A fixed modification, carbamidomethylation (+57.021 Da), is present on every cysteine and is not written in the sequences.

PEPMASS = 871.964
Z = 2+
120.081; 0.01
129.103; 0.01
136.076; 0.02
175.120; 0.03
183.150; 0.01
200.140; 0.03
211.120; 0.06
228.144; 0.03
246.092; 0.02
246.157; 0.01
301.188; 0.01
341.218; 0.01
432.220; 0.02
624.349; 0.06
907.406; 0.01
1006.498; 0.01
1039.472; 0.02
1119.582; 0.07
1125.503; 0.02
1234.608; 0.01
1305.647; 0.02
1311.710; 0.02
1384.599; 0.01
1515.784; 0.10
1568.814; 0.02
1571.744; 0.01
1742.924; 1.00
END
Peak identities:
y1 +R 175.120
y4 +AGE 432.220
y9 1006.498
y10 +L 1119.582
y11 +D 1234.608
y12 +A 1305.647
y14 +PI 1515.784
b2 +AR 228.144
b6 624.349
b12 1311.710
b15 +AGE 1568.814
b2-NH3 211.120
precursor 1742.924
immonium F 120.081
Candidate sequences:
1) ARPIADLVAQFEAGER (90%)
Mods: none
Elemental formula: C76H123N23O24
Monoisotopic mass: 1741.9111 Da
Intensity explained: 88%
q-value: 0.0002
Protein: Leucine--tRNA ligase (leuS, A0ABY3Z6D1)
Observed mass: 1741.913 Da
Order not fixed by the main ion series: A1-R2, P3-I4, V8-E12, A13-E15

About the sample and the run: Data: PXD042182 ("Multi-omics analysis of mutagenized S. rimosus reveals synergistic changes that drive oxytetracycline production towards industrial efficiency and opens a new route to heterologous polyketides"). Taxonomy: Streptomyces rimosus subsp. rimosus. Enzymatic digestion was performed using trypsin. Instrument used: Q Exactive HF. Fragments with a clear isotope pattern were recalculated as singly charged ions.